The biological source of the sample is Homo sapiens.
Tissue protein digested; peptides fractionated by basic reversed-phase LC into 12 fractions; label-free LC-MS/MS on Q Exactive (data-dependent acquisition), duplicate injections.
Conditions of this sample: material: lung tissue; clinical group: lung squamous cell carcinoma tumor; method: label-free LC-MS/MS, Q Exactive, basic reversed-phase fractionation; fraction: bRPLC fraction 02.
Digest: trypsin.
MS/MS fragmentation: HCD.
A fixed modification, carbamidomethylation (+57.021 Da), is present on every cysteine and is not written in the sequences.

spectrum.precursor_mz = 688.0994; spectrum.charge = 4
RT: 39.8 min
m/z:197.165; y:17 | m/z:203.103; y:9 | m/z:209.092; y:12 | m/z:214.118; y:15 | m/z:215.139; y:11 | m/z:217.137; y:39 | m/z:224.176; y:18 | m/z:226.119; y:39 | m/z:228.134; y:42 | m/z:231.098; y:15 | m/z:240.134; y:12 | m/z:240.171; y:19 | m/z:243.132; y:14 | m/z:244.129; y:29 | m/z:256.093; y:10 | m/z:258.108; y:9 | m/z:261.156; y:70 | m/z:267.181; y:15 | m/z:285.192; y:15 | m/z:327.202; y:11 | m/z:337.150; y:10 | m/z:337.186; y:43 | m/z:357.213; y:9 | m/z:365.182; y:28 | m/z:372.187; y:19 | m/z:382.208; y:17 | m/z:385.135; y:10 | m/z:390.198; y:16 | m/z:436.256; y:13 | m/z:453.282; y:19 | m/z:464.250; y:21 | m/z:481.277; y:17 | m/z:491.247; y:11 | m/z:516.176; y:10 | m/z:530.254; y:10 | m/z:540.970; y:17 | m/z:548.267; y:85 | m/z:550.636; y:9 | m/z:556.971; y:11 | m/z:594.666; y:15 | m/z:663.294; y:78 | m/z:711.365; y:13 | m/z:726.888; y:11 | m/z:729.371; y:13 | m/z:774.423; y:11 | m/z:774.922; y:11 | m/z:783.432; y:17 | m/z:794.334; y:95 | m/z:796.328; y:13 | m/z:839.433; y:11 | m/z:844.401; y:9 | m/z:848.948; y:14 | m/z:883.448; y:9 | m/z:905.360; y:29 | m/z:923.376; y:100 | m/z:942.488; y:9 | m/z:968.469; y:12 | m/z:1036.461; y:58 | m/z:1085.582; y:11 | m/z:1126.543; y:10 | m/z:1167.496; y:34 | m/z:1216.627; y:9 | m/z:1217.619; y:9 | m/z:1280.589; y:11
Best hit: (+43.01)-KLNVTEQEKIDKLMIEMDGTENK
Probability: 99%
Theoretical neutral mass: 2748.3674 Da; Error: +0.4 ppm; Share of listed intensity explained: 66%; Protein: Alpha-enolase (ENO1, P06733); Position in protein: 81-103; Protein's organism: Homo sapiens; Observed mass: 2748.368 Da; Residues whose order the peaks leave open: K1-L2, N3-V4, T5-K12, N22-K23
Ion assignments:
  203.10 int(TE-CO)
  214.12 int(NV)
  215.14 int(IE-CO)
  228.13 int(LN)
  231.10 int(TE)
  243.13 int(IE)
  244.13 y2-NH3+
  258.11 int(EQ)
  261.16 y2+
  267.18 b2-H2O+
  285.19 b2+
  327.20 int(LNV)
  357.21 int(KID)
  372.19 y3-H2O+
  382.21 b3-NH3+
  390.20 y3+
  481.28 b4-NH3+
  491.25 y4+
  530.25 y5-H2O+
  548.27 y5+
  663.29 y6+
  711.37 b6-NH3+
  726.89 b12-NH3++
  783.43 b13-NH3++
  794.33 y7+
  839.43 b7-NH3+
  848.95 b14-NH3++
  905.36 y8-H2O+
  923.38 y8+
  968.47 b8-NH3+
  1036.46 y9+
  1126.54 y19++
  1167.50 y10+
  1280.59 y11+